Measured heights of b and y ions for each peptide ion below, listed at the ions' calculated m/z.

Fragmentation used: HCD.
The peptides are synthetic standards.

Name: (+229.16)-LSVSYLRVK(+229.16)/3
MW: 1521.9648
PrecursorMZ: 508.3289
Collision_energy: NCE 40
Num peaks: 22
316.23 50 y3++
343.25 330 b1
372.77 70 y4++
376.28 879 y1
430.29 420 b2
454.30 40 y5++
475.34 879 y2
497.82 70 y6++
524.82 270 b7++
529.35 450 b3
547.35 90 y7++
574.36 40 b8++
590.87 480 y8++
616.39 999 b4
631.45 40 y3
744.53 30 y4
779.45 470 b5
892.53 150 b6
907.59 40 y5
994.62 170 y6
1093.69 40 y7
1180.73 160 y8

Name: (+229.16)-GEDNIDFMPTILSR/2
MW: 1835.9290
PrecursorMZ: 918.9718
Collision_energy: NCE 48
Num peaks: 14
175.12 490 y1
262.15 140 y2
287.19 230 b1
375.24 70 y3
416.23 240 b2
488.32 70 y4
531.26 709 b3
645.30 629 b4
686.42 90 y6
758.39 110 b5
817.46 30 y7
873.42 999 b6
964.53 110 y8
1020.48 170 b7

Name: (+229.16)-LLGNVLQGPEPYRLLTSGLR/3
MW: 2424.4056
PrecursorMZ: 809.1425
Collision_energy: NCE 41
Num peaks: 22
175.12 759 y1
343.25 629 b1
345.22 70 y3
432.26 110 y4
456.34 250 b2
513.36 170 b3
533.30 140 y5
588.35 480 y10++
627.40 999 b4
646.39 150 y6
726.47 619 b5
729.91 170 y13++
759.47 200 y7
839.56 270 b6
850.48 60 y15++
900.01 60 y16++
957.03 70 y17++
967.61 90 b7
985.54 230 y18++
1024.64 100 b8
1042.09 180 y19++
1175.69 60 y10

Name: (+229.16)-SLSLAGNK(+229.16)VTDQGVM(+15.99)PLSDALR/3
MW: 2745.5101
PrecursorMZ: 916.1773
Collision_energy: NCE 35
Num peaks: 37
175.12 273 y1
288.20 32 y2
317.20 179 b1
359.24 547 y3
430.29 137 b2
474.27 42 y4
517.32 168 b3
561.30 53 y5
615.38 284 b8++
630.40 137 b4
664.92 305 b9++
674.38 11 y6
701.44 179 b5
715.44 137 b10++
758.46 63 b6
771.44 263 y7
772.96 999 b11++
836.99 200 b12++
865.50 284 b13++
872.50 84 b7
915.03 389 b14++
918.47 32 y8
988.55 147 b15++
1023.55 21 y17++
1059.06 11 y18++
1074.56 42 y10
1115.61 32 y19++
1159.12 32 y20++
1194.65 63 b19++
1202.62 95 y11
1215.66 21 y21++
1230.16 21 b20++
1286.71 42 b21++
1317.65 21 y12
1418.69 42 y13
1544.90 32 b11
1672.96 21 b12

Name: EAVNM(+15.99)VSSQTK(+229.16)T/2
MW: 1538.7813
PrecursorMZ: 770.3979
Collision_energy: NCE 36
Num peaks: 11
201.09 127 b2
300.16 36 b3
477.32 164 y2
561.23 54 b5
578.37 254 y3
706.43 145 y4
793.46 363 y5
880.49 999 y6
979.56 418 y7
1126.60 54 y8
1240.64 36 y9

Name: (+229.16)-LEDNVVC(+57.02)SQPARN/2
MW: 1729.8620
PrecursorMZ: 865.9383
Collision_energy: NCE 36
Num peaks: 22
133.06 60 y1
289.16 50 y2
343.25 490 b1
360.20 30 y3
457.25 330 y4
472.30 350 b2
585.31 70 y5
587.32 999 b3
672.34 120 y6
701.37 470 b4
799.91 350 b12++
800.44 709 b5
832.37 190 y7
899.50 370 b6
931.44 200 y8
1030.51 130 y9
1059.53 90 b7
1144.55 360 y10
1146.57 80 b8
1259.58 130 y11
1274.62 140 b9
1388.62 110 y12

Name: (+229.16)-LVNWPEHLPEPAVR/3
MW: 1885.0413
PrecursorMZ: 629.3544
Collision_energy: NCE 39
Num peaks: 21
175.12 120 y1
274.19 10 y2
334.69 20 y6++
343.25 110 b1
442.28 420 y4
459.76 20 y8++
553.30 240 b7++
556.37 460 b3
571.32 30 y5
572.81 10 y10++
609.85 30 b8++
668.37 999 y6
722.89 10 b10++
742.44 380 b4
781.46 170 y7
839.50 10 b5
918.52 80 y8
968.54 350 b6
1047.56 40 y9
1105.60 20 b7
1144.61 50 y10

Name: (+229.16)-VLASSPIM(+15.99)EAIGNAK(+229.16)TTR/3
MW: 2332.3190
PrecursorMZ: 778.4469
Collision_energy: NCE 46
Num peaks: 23
175.12 879 y1
276.17 120 y2
329.24 999 b1
377.21 70 y3
403.26 30 y5++
442.32 709 b2
488.79 60 y7++
513.36 579 b3
545.33 60 y8++
580.85 100 y9++
600.39 579 b4
645.37 70 y10++
687.42 789 b5
734.47 20 y4
775.43 90 y12++
784.48 30 b6
805.51 30 y5
897.56 110 b7
919.55 30 y6
976.57 220 y7
1089.66 100 y8
1160.69 80 y9
1289.74 70 y10

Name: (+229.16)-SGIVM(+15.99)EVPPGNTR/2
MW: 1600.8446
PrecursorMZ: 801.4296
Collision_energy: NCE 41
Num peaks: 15
175.12 430 y1
276.17 120 y2
317.20 360 b1
374.22 839 b2
390.21 50 y3
447.23 70 y4
487.31 999 b3
544.28 190 y5
586.38 619 b4
641.34 929 y6
733.41 80 b5
740.40 450 y7
862.45 110 b6
869.45 120 y8
961.52 20 b7

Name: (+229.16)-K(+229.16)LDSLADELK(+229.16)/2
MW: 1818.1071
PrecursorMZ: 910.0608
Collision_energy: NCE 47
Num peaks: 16
376.28 999 y1
489.36 450 y2
543.85 40 b6++
587.43 999 b1
601.36 180 b7++
618.40 370 y3
700.51 140 b2
733.43 70 y4
804.47 110 y5
815.54 929 b3
902.57 260 b4
1004.58 70 y7
1015.66 70 b5
1086.69 60 b6
1201.72 260 b7
1330.76 40 b8

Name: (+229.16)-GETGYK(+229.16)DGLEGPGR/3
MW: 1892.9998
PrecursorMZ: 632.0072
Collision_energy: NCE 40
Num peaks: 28
175.12 320 y1
232.14 20 y2
287.19 90 b1
329.19 100 y3
386.21 839 y4
416.23 190 b2
515.26 80 y5
517.28 80 b3
547.82 100 b6++
574.30 140 b4
579.33 30 y9++
605.33 509 b7++
628.34 40 y6
633.84 340 b8++
660.86 20 y10++
685.36 999 y7
689.37 70 y11++
690.38 210 b9++
737.37 110 b5
739.89 100 y12++
754.90 260 b10++
783.41 210 b11++
800.39 120 y8
804.41 30 y13++
831.94 10 b12++
860.45 190 b13++
1157.65 20 y9
1377.73 20 y11

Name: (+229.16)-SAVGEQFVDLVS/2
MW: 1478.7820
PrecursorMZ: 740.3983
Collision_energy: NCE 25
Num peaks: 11
205.12 106 y2
388.24 85 b2
487.31 319 b3
544.33 43 b4
673.37 319 b5
801.43 999 b6
948.50 446 b7
1047.57 234 b8
1162.59 935 b9
1163.59 446 y11
1275.68 234 b10

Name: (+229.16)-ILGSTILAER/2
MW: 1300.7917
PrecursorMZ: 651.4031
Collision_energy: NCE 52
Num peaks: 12
175.12 999 y1
304.16 70 y2
343.25 649 b1
375.20 80 y3
456.34 240 b2
488.28 70 y4
513.36 270 b3
600.39 330 b4
701.44 250 b5
814.52 30 b6
846.47 20 y8
959.55 20 y9